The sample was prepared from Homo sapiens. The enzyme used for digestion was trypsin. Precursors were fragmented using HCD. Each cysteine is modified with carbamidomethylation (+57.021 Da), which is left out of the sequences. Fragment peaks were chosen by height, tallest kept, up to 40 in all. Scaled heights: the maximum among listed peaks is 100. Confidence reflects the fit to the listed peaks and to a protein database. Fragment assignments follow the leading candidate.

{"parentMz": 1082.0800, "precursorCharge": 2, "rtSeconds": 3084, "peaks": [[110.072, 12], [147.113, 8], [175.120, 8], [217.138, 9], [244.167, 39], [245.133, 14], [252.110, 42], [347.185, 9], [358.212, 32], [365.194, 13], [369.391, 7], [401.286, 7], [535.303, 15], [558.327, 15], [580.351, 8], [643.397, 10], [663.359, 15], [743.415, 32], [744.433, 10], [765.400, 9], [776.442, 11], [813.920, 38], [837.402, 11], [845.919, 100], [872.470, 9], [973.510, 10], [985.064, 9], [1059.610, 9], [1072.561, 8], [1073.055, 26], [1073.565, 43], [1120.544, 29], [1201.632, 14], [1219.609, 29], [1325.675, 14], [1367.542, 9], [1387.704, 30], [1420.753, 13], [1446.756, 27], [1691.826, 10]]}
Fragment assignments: 147.11: y1; 244.17: y2; 358.21: y3; 558.33: y5; 743.42: y7; 1072.56: y10; 1387.70: y13; 252.11: b2; 365.19: b3; 535.30: b5; 663.36: b6; 776.44: b7; 1420.75: b13; 347.19: b3-H2O; 1073.06: parent-H2O++; 1073.57: parent-NH3++; 110.07: immonium H
ID: HNLGLQLSVETLDGQSINPK, probability 0.99
Modifications: none
Chemical formula: C93H155N27O32
Theoretical neutral mass: 2162.1331 Da
Bonds covered: 11 of 19
Protein: Bone morphogenetic protein 7 (BMP7, P18075)
Location: 241-260
Stretches of unproven order: H1-N2, G4-L5, S8-E10, T11-D13, G14-Q15, S16-I17